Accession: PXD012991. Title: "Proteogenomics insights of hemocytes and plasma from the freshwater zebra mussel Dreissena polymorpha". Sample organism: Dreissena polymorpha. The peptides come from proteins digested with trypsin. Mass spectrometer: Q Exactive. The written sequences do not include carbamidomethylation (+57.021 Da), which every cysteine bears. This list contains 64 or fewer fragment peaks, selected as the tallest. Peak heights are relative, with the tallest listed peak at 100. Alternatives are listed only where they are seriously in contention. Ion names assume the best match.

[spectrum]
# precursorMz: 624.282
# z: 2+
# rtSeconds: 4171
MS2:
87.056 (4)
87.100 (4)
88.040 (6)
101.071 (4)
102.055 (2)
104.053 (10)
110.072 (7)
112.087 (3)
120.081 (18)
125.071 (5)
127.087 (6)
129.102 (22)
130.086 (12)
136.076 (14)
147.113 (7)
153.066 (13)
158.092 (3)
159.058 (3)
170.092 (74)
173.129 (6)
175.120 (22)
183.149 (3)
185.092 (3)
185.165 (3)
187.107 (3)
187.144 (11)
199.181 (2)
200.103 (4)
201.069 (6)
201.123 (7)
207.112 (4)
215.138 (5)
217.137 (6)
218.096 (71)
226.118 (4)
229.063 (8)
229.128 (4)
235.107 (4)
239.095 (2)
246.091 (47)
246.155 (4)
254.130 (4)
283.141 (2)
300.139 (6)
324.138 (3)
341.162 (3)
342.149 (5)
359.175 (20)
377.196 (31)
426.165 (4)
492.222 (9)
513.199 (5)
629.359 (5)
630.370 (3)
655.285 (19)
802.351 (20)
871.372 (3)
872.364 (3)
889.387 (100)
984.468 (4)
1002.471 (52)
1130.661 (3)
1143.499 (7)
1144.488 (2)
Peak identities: y1 = 175.120; y2 = 246.155; y3 = 377.196; y4 = 492.222; y5 = 655.285; y6 = 802.351; y7 = 889.387; y8 = 1002.471; b2 = 246.091; b3 = 359.175; b7 = 871.372; y1-NH3 = 158.092; y2-NH3 = 229.128; y7-NH3 = 872.364; y8-H2O = 984.468; b2-NH3 = 229.063; b3-H2O = 341.162; b3-NH3 = 342.149; a1 = 87.056; a2 = 218.096; internal IS-CO = 173.129; internal IS = 201.123; internal SF-CO = 207.112; internal SF = 235.107; internal FYD = 426.165; internal SFYD = 513.199; immonium D = 88.040; immonium M = 104.053; immonium R-NH3 = 112.087; immonium F = 120.081; immonium Y = 136.076
Best hit: NMISFYDMAR
How sure: 99%
Modifications: none
Source protein: H(+)-transporting two-sector ATPase (DPMN_076051, A0A9D3YIE1)
Measured neutral mass: 1246.549 Da
Order not shown by the fragments: N1-M2